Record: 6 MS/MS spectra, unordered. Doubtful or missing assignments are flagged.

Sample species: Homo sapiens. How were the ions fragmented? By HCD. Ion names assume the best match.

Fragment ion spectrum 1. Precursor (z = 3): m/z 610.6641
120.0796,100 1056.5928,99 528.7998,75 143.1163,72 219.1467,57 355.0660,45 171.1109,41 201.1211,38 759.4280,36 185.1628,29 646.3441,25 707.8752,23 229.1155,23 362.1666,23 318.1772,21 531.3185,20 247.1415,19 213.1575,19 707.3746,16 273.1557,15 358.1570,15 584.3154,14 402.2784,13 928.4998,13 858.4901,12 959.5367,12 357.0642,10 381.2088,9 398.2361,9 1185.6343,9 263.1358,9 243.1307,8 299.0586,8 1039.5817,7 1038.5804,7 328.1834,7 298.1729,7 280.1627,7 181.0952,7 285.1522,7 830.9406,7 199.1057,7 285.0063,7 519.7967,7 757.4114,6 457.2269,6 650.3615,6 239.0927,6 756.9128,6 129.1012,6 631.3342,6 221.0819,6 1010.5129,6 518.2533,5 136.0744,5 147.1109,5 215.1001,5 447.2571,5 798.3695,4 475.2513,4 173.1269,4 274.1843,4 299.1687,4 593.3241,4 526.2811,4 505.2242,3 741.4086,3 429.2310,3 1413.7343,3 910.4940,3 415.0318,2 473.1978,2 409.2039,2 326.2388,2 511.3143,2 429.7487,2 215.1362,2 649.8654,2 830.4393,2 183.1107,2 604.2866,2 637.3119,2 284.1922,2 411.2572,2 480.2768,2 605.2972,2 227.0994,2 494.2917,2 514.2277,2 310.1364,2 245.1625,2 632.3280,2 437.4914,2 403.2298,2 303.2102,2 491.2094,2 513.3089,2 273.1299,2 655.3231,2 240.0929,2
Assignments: [(858.4901, "y_7"), (429.7487, "y_7 2+"), (959.5367, "y_8 +T"), (1056.5928, "y_9 +P"), (528.7998, "y_9 2+"), (1185.6343, "y_10 +E"), (593.3241, "y_10 2+"), (649.8654, "y_11 2+ +L"), (1413.7343, "y_12 +D"), (707.3746, "y_12 2+"), (756.9128, "y_13 2+ +V"), (830.4393, "y_14 2+ +F"), (171.1109, "b_2 +AV"), (318.1772, "b_3 +F"), (741.4086, "y_6-H2O"), (1038.5804, "y_9-H2O"), (519.7967, "y_9-H2O 2+"), (584.3154, "y_10-H2O 2+"), (143.1163, "a_2"), (120.0796, "immonium F"), (707.8752, "y_12 2+ isotope"), (757.4114, "y_13 2+ isotope"), (1039.5817, "y_9-H2O isotope")]
Peptide matches: {"AVFVDLEPTVIDEIRN": 0.75, "none of these": 0.25}

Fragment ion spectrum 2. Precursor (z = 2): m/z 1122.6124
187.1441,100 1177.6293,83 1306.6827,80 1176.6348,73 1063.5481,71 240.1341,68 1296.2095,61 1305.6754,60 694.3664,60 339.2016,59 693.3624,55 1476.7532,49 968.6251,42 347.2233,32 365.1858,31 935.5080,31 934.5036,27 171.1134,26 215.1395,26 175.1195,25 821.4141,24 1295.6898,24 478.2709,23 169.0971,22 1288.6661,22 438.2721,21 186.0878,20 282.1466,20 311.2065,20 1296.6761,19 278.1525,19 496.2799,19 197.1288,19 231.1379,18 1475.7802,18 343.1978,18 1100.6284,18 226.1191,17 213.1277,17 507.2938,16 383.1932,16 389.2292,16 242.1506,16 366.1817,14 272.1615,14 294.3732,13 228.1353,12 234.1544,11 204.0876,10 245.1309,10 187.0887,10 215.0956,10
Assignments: [(278.1525, "y_2 +MK"), (365.1858, "y_3 +S"), (478.2709, "y_4 +L"), (693.3624, "y_6 +SQ"), (821.4141, "y_7 +Q"), (934.5036, "y_8 +L"), (1063.5481, "y_9 +E"), (1176.6348, "y_10 +I"), (1305.6754, "y_11 +E"), (1475.7802, "y_13 +GL"), (935.5080, "y_8 isotope"), (1177.6293, "y_10 isotope"), (1306.6827, "y_11 isotope")]
Peptide matches: {"LRRTLQ(deam)GLEIELQSQLSMK": 0.45, "LRRTLQGLEIELQSQLSMK as its M+1 isotope": 0.45}
The extra dalton could be deamidation or an isotope peak.

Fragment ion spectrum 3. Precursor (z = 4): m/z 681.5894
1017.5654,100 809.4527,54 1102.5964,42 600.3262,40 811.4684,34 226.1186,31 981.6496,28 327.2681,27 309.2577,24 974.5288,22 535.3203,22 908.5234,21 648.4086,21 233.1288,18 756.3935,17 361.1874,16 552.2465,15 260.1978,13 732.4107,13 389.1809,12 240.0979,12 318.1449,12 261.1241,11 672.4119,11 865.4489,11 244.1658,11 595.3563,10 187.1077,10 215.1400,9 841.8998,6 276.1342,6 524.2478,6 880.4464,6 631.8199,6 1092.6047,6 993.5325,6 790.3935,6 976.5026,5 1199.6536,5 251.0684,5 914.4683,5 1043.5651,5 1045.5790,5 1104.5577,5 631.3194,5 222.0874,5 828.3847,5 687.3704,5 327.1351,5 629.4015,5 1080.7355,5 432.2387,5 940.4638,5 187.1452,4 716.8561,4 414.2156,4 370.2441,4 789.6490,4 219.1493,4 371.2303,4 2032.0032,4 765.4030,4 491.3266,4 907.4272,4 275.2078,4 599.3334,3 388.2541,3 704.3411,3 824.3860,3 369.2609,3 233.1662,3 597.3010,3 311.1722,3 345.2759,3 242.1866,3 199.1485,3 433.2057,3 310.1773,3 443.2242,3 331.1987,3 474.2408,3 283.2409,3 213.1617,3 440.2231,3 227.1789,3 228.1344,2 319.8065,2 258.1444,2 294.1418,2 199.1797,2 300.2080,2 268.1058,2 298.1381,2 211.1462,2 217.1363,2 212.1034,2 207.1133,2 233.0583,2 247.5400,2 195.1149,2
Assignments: [(260.1978, "y_2 +IK"), (388.2541, "y_3 +Q"), (535.3203, "y_4 +F"), (648.4086, "y_5 +I"), (811.4684, "y_6 +Y"), (974.5288, "y_7 +Y"), (1045.5790, "y_8 +A"), (1102.5964, "y_9 +G"), (1199.6536, "y_10 +P"), (600.3262, "y_10 2+"), (242.1866, "y_2-H2O"), (370.2441, "y_3-H2O"), (371.2303, "y_3-NH3"), (226.1186, "PGA internal"), (318.1449, "YPG internal"), (389.1809, "YPGA internal"), (552.2465, "PGAYY internal")]
Peptide matches: {"PADIFQMQ(deam)ATTRYPGAYYIFQIK": 0.35, "PADIFQ(deam)MQATTRYPGAYYIFQIK": 0.30, "PADIFQMQATTRYPGAYYIFQIK as its M+1 isotope": 0.20}

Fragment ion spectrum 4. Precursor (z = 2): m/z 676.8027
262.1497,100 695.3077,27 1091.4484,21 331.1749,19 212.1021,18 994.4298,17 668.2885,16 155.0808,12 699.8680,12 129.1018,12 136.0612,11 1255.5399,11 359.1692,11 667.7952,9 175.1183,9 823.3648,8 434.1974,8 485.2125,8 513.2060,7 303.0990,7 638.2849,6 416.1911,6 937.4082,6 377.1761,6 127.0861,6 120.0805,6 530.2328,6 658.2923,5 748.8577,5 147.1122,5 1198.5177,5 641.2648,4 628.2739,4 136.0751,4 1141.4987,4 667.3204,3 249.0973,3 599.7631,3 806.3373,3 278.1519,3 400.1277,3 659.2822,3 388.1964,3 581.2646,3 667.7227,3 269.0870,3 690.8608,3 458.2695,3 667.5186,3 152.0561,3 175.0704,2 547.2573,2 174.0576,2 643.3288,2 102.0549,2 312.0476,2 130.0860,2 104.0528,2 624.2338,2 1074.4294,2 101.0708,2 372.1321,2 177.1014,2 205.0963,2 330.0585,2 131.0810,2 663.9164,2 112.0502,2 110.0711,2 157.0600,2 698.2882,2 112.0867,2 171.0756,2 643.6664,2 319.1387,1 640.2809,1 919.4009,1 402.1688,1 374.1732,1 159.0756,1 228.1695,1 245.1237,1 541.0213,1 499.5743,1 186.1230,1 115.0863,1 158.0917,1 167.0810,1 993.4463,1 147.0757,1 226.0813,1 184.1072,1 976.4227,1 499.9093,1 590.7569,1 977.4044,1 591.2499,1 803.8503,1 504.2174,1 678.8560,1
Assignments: [(175.1183, "y_1 +R"), (262.1497, "y_2 +S"), (377.1761, "y_3 +N(deam)"), (434.1974, "y_4 +G"), (581.2646, "y_5 +F"), (638.2849, "y_6 +G"), (695.3077, "y_7 +G"), (823.3648, "y_8 +Q"), (937.4082, "y_9 +N"), (994.4298, "y_10 +G"), (1141.4987, "y_11 +F"), (1198.5177, "y_12 +G"), (599.7631, "y_12 2+"), (1255.5399, "y_13 +G"), (628.2739, "y_13 2+"), (155.0808, "b_2 +PG"), (212.1021, "b_3 +G"), (359.1692, "b_4 +F"), (416.1911, "b_5 +G"), (530.2328, "b_6 +N"), (658.2923, "b_7 +Q"), (919.4009, "b_10 +GGF"), (976.4227, "b_11 +G"), (1091.4484, "b_12 +N(deam)"), (158.0917, "y_1-NH3"), (245.1237, "y_2-NH3"), (806.3373, "y_8-NH3"), (977.4044, "y_10-NH3"), (590.7569, "y_12-H2O 2+"), (591.2499, "y_12-NH3 2+"), (513.2060, "b_6-NH3"), (640.2809, "b_7-H2O"), (641.2648, "b_7-NH3"), (698.2882, "b_8-NH3"), (1074.4294, "b_12-NH3"), (127.0861, "a_2"), (184.1072, "a_3"), (331.1749, "a_4"), (388.1964, "a_5"), (667.7952, "precursor-H2O 2+"), (668.2885, "precursor-NH3 2+"), (177.1014, "GF-CO internal"), (205.0963, "GF internal"), (319.1387, "FGN internal"), (101.0708, "immonium Q"), (112.0867, "immonium R-NH3"), (120.0805, "immonium F")]
Peptide matches: {"PGGFGNQGGFGN(deam)SR": 0.99}

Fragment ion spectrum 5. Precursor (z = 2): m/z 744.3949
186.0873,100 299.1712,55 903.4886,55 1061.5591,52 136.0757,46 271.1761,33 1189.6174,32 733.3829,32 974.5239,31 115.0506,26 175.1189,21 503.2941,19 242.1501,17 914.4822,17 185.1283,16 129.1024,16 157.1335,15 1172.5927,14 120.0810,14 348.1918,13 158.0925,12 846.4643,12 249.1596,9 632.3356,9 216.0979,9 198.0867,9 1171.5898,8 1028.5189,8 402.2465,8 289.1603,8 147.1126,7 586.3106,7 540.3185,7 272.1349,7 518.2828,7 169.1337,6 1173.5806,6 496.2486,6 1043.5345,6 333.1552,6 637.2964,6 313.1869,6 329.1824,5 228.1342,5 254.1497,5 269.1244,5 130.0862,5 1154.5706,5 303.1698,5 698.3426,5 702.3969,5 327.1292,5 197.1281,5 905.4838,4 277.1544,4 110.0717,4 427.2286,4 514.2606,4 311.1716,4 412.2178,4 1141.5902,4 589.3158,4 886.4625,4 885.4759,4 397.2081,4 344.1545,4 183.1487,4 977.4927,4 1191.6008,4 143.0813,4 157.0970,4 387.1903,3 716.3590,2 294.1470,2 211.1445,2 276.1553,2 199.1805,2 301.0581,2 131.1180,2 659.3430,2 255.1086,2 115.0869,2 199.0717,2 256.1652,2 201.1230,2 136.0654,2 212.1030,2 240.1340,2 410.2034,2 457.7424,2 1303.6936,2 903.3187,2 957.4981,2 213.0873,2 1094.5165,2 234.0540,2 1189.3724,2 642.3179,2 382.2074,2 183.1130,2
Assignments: [(175.1189, "y_1 +R"), (289.1603, "y_2 +N"), (402.2465, "y_3 +L"), (503.2941, "y_4 +T"), (632.3356, "y_5 +E"), (733.3829, "y_6 +T"), (846.4643, "y_7 +L"), (903.4886, "y_8 +G"), (974.5239, "y_9 +A"), (1061.5591, "y_10 +S"), (1189.6174, "y_11 +Q"), (115.0506, "b_1 +(carb)-A"), (186.0873, "b_2 +A"), (299.1712, "b_3 +I"), (427.2286, "b_4 +Q"), (514.2606, "b_5 +S"), (642.3179, "b_7 +AG"), (272.1349, "y_2-NH3"), (716.3590, "y_6-NH3"), (885.4759, "y_8-H2O"), (886.4625, "y_8-NH3"), (957.4981, "y_9-NH3"), (1043.5345, "y_10-H2O"), (1172.5927, "y_11-NH3"), (586.3106, "y_11-H2O 2+"), (410.2034, "b_4-NH3"), (496.2486, "b_5-H2O"), (158.0925, "a_2"), (271.1761, "a_3"), (157.1335, "AI-CO internal"), (185.1283, "AI internal"), (198.0867, "QS-H2O internal"), (216.0979, "QS internal"), (228.1342, "LN internal"), (242.1501, "IQ internal"), (311.1716, "IQS-H2O internal"), (313.1869, "AIQ internal"), (329.1824, "IQS internal"), (344.1545, "QSAG internal")]
Peptide matches: {"(carb)-AAIQSAGLTETLNR": 0.99}

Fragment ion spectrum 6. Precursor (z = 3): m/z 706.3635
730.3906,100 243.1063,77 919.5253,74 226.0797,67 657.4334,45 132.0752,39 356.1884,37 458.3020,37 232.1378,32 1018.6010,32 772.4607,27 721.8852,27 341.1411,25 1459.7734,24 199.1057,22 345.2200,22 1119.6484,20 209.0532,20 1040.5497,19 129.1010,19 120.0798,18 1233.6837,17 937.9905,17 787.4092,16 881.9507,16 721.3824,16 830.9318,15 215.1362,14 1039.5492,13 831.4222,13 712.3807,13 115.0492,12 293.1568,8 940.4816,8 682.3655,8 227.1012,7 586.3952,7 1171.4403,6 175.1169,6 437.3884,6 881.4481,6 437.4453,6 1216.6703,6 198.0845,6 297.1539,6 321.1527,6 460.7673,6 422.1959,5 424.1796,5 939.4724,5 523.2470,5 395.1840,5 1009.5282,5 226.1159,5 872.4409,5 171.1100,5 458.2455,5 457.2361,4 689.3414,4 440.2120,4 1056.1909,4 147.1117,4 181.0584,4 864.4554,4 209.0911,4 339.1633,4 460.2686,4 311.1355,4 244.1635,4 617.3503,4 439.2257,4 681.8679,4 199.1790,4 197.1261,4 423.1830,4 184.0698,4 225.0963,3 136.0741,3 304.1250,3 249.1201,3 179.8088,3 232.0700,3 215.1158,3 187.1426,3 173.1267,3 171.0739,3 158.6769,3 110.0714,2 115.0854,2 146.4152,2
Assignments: [(458.3020, "y_4"), (586.3952, "y_5 +K"), (657.4334, "y_6 +A"), (772.4607, "y_7 +D"), (919.5253, "y_8 +F"), (460.2686, "y_8 2+"), (1018.6010, "y_9 +V"), (1119.6484, "y_10 +T"), (1233.6837, "y_11 +N"), (617.3503, "y_11 2+"), (681.8679, "y_12 2+ +Q(deam)"), (1459.7734, "y_13 +P"), (730.3906, "y_13 2+"), (787.4092, "y_14 2+ +N"), (937.9905, "y_17 2+ +VAM"), (243.1063, "b_2 +NQ"), (171.1100, "y_2-H2O"), (1216.6703, "y_11-NH3"), (721.3824, "y_13-H2O 2+"), (721.8852, "y_13-NH3 2+"), (225.0963, "b_2-H2O"), (226.0797, "b_2-NH3"), (215.1158, "a_2"), (199.1057, "PQ(deam)-CO internal"), (227.1012, "PQ(deam) internal"), (341.1411, "NPQ(deam) internal"), (120.0798, "immonium F")]
Peptide matches: {"NQVAMNPQ(deam)NTVFDAKRLIG": 0.95}